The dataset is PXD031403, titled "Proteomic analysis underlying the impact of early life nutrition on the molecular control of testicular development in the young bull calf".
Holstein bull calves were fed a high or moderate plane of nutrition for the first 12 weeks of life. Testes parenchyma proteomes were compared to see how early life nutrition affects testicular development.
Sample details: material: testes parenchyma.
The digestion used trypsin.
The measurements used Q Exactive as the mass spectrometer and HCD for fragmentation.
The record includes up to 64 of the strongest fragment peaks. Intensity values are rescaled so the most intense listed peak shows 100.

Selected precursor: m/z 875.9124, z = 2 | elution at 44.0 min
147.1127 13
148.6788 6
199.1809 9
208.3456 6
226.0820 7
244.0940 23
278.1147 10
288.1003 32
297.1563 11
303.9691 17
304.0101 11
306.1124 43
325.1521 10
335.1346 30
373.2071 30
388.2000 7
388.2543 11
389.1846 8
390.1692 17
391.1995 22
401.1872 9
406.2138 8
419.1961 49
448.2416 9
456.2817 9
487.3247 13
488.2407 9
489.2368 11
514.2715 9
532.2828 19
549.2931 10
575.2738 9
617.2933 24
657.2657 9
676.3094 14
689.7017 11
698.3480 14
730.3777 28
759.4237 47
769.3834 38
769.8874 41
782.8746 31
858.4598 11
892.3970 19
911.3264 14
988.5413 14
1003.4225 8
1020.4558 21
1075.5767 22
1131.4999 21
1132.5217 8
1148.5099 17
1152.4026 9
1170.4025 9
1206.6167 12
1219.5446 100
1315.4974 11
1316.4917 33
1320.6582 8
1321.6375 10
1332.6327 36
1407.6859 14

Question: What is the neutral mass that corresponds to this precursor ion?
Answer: 1749.810 Da, which is the difference m/z − 1.00728 multiplied by 2.

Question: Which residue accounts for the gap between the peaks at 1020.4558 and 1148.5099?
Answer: Spacing 128.0541 -> glutamine (Q), residue mass 128.0586.

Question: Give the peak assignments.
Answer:
147.1127: y1
373.2071: y3
488.2407: y4
575.2738: y5
676.3094: y6
892.3970: y8
1020.4558: y9
1148.5099: y10
1219.5446: y11
1332.6327: y12
306.1124: b3
419.1961: b4
532.2828: b5
1003.4225: y9-NH3
1131.4999: y10-NH3
288.1003: b3-H2O
401.1872: b4-H2O
514.2715: b5-H2O
278.1147: a3
391.1995: a4

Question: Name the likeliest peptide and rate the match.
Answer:
1. SSMLIAQQTDTSDPEK [confident, 99%]